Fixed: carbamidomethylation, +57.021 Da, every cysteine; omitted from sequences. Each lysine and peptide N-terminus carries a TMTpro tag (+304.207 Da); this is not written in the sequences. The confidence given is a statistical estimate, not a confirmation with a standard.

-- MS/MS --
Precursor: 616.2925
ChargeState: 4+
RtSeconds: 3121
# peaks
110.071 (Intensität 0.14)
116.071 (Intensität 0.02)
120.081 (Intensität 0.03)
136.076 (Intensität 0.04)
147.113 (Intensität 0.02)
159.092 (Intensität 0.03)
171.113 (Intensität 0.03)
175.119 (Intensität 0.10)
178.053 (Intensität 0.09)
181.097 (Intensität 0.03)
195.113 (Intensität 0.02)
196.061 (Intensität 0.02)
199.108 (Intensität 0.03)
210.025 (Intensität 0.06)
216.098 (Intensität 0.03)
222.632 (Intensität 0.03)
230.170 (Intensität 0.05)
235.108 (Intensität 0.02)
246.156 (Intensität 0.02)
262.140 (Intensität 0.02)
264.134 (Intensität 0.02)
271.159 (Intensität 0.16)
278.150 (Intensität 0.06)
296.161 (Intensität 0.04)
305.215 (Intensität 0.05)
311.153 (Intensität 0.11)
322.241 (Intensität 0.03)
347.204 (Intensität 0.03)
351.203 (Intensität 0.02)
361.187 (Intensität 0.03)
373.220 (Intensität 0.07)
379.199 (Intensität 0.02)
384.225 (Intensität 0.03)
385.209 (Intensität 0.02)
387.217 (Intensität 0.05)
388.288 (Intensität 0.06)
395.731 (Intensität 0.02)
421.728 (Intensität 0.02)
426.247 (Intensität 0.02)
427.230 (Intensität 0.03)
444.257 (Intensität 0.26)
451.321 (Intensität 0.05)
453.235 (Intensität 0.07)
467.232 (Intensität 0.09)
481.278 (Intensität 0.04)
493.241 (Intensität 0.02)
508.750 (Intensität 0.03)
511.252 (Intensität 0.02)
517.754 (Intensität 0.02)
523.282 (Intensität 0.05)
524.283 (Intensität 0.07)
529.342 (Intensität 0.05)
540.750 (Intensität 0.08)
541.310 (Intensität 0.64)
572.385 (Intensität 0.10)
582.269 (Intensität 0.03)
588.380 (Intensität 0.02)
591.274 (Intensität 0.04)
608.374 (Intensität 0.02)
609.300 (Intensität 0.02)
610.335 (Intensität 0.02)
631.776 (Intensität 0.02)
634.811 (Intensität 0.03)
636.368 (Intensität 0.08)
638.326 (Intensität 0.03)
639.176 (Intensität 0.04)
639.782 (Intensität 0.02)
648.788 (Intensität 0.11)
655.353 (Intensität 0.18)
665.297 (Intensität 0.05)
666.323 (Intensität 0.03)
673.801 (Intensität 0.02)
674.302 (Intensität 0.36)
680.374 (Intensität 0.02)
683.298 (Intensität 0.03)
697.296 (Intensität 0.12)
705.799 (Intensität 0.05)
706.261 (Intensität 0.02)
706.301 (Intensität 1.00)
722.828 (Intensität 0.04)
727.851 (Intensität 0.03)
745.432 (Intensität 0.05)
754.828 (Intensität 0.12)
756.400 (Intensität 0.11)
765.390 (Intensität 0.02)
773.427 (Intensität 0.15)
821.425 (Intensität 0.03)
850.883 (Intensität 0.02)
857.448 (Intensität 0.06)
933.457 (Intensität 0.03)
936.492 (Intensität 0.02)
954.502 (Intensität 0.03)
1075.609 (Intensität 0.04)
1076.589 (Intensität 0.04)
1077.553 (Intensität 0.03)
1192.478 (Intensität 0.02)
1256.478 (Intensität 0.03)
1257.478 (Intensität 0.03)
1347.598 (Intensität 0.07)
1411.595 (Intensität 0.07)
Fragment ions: y1+ = 175.12, y2+ = 246.16, y3+ = 347.20, y4+ = 444.26, y4++ = 222.63, y5+ = 541.31, y5++ = 271.16, y6+ = 655.35, y7+ = 756.40, y8+ = 857.45, y9+ = 954.50, b1+ = 523.28, b2+ = 636.37, b3+ = 773.43, b3++ = 387.22, b4+ = 933.46, b4++ = 467.23, b5++ = 540.75, b6++ = 591.27, b7++ = 648.79, b8+ = 1411.60, b8++ = 706.30, b9++ = 754.83, y4-H2O+ = 426.25, y4-NH3+ = 427.23, y5-NH3+ = 524.28, y6-NH3+ = 638.33, y9-H2O+ = 936.49, b6-H2O++ = 582.27, b7-H2O++ = 639.78, b8-CH4SO+ = 1347.60, b8-H2O++ = 697.30, a2+ = 608.37, a3+ = 745.43, internal PT-CO = 171.11, internal PT-H2O = 181.10, internal PP = 195.11, internal PT = 199.11, internal TN = 216.10, internal PPT-H2O = 278.15, internal PPT = 296.16, internal PPTTN = 511.25, imm H = 110.07, imm W = 159.09, cleaved tag = 305.22
Rank 1: W[Dioxidation]LHCM[Oxidation]TDDPPTTNPPTAR
Estimated confidence: 90%
Elemental formula: C98[13C]7H161N27[15N]2O35S2
Explained intensity: 67%
Backbone bonds with an ion: 17 of 17
Organism: Mus musculus

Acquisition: Species listed for the study: Acyrthosiphon pisum and Mus musculus. Sample conditions: material: tissue membrane protein fraction (pooled TMT mix of six tissues); tmt channels: kidney, heart, brain, liver, brown adipose tissue, white adipose tissue (2 replicates each), tissue mixture; extract: SDC-ACE enriched de-palmitoylated peptides; method: TMTpro labelling, high pH RP fractionation, Orbitrap Exploris 480, HCD; fraction: high pH fraction 05. Proteins were subjected to digestion with trypsin. Fragmented by HCD.